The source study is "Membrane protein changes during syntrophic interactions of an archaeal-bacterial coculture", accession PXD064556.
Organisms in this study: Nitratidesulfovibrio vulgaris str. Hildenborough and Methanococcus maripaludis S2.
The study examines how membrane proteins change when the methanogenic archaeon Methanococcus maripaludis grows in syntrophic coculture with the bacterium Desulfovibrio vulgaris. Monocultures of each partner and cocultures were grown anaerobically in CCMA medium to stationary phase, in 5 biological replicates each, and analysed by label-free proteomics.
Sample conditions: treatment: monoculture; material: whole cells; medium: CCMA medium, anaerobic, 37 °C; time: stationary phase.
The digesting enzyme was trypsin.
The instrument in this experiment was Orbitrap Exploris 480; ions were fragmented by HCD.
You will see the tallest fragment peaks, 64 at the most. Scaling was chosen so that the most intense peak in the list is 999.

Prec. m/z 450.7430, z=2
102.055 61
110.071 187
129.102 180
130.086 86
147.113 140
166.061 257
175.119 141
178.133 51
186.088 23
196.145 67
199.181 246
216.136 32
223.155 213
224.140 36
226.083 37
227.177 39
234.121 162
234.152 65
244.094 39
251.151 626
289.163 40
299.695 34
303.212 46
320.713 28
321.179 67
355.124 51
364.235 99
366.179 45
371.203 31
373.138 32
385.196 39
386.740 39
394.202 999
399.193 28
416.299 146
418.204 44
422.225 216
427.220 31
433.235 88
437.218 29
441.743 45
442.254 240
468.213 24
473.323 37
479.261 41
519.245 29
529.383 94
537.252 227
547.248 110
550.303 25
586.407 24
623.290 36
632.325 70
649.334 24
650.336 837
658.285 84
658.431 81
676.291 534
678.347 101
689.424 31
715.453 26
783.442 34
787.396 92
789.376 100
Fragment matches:
* 147.113 = y1 +K
* 321.179 = y3 +SS
* 422.225 = y4 +T
* 537.252 = y5 +D
* 650.336 = y6 +L
* 787.396 = y7 +H
* 394.202 = y7^2
* 251.151 = b2 +LH
* 364.235 = b3 +L
* 479.261 = b4 +D
* 129.102 = y1-H2O
* 130.086 = y1-NH3
* 216.136 = y2-H2O
* 519.245 = y5-H2O
* 632.325 = y6-H2O
* 385.196 = y7-H2O^2
* 649.334 = b6-H2O
* 223.155 = a2
* 441.743 = parent-H2O^2
* 366.179 = HLD internal
* 110.071 = Imm-H
What it could be:
1. LHLDTSSK (0.95)
Formula: C38H65N11O14
Cleavages seen: 6 of 7
From protein: MoaA/nifB/pqqE family (MMP0544, Q6LZS9)
Position in protein: 314-321
Taxon: Methanococcus maripaludis
Precursor neutral mass: 899.471 Da
Probable second peptide in the scan: LIEEENR/2 at m/z 451.73, with y1 175.119, b2 227.177, y2 289.163, y3 418.204, y4 547.248, y5 676.291, y6 789.376